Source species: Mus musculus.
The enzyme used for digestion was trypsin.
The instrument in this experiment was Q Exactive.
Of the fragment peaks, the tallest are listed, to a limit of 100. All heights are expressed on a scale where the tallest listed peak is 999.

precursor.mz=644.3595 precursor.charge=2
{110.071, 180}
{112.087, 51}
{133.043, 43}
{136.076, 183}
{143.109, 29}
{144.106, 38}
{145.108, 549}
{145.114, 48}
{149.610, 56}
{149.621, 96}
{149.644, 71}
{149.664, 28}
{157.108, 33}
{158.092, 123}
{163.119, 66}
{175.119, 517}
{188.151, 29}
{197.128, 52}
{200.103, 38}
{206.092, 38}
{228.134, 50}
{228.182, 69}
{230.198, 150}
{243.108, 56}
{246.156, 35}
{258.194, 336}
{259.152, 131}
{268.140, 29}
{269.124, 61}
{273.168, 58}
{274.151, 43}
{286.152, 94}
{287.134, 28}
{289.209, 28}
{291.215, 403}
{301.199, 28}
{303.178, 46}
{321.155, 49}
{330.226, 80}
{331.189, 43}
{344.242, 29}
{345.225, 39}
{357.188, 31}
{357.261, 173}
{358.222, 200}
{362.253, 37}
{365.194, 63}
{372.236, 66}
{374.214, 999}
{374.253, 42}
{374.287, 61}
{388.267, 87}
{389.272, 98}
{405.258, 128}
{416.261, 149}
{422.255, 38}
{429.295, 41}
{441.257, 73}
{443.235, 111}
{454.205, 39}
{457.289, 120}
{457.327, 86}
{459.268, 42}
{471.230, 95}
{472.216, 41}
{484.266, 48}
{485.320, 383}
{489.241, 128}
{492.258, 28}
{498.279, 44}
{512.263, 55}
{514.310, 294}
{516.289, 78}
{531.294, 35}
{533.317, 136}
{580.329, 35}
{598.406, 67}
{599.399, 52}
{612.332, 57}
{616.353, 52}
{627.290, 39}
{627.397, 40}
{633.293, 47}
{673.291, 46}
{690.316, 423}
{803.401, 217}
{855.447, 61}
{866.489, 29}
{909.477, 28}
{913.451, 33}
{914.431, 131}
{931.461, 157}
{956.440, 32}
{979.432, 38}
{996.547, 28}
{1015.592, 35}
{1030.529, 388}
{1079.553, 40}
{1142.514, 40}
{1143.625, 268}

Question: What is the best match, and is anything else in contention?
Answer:
  (itraq4)-IVQIGGSN(deam)AQR (high, 99%)

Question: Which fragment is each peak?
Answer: 175.119 [y(1) +R], 303.178 [y(2) +Q], 374.214 [y(3) +A], 489.241 [y(4) +N(deam)], 633.293 [y(6) +GS], 690.316 [y(7) +G], 803.401 [y(8) +I], 931.461 [y(9) +Q], 1030.529 [y(10) +V], 258.194 [b(1) +(itraq4)-I], 357.261 [b(2) +V], 485.320 [b(3) +Q], 598.406 [b(4) +I], 157.108 [y(1)-H2O], 158.092 [y(1)-NH3], 286.152 [y(2)-NH3], 357.188 [y(3)-NH3], 471.230 [y(4)-H2O], 472.216 [y(4)-NH3], 673.291 [y(7)-NH3], 913.451 [y(9)-H2O], 914.431 [y(9)-NH3], 230.198 [a(1)], 457.327 [a(3)], 200.103 [AQ internal], 228.134 [VQ internal], 112.087 [immonium R-NH3], 145.108 [intact tag]